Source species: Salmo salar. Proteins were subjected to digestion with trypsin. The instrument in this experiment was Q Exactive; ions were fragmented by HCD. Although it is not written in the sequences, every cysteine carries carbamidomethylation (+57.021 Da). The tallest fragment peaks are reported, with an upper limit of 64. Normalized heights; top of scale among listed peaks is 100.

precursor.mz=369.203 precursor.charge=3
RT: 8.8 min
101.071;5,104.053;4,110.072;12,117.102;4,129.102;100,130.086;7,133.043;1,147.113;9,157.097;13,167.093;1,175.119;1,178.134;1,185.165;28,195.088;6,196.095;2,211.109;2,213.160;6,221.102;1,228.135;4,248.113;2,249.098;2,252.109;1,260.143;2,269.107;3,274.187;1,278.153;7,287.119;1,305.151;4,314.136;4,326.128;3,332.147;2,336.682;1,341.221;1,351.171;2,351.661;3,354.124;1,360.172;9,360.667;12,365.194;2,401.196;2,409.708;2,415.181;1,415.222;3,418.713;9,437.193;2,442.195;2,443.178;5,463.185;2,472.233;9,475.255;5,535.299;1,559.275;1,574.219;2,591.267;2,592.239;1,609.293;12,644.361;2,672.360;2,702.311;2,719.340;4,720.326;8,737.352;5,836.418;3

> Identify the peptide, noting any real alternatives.
GVIVQHGHMK
Estimated confidence: very high, 99%
Alternative assignments: n/a

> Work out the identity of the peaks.
imm(Q) (101.071), imm(M) (104.053), imm(H) (110.072), a2 (129.102), y1-NH3 (130.086), y1 (147.113), b2 (157.097), internal HG-CO (167.093), internal VI-CO (185.165), internal HG (195.088), internal VI (213.160), internal VQ (228.135), y2-H2O (260.143), internal HM (269.107), y2 (278.153), y5²⁺ (305.151), internal GHM (326.128), internal HGH (332.147), internal IVQ (341.221), y6-NH3²⁺ (360.667), internal VQH (365.194), y7²⁺ (418.713), internal HGHM (463.185), y4 (472.233), y8²⁺ (475.255), y5 (609.293), y6-NH3 (720.326), y6 (737.352), y7 (836.418)

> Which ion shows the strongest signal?
m/z: 129.102 | Ion: a2 | Description: the first 2 residues (GV), charge 1+, minus CO

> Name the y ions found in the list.
y1, y2, y4, y5, y6, y7 and y8.

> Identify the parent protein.
Alpha-2-macroglobulin (LOC106580921, A0A1S3NRT6), residues 517 to 526.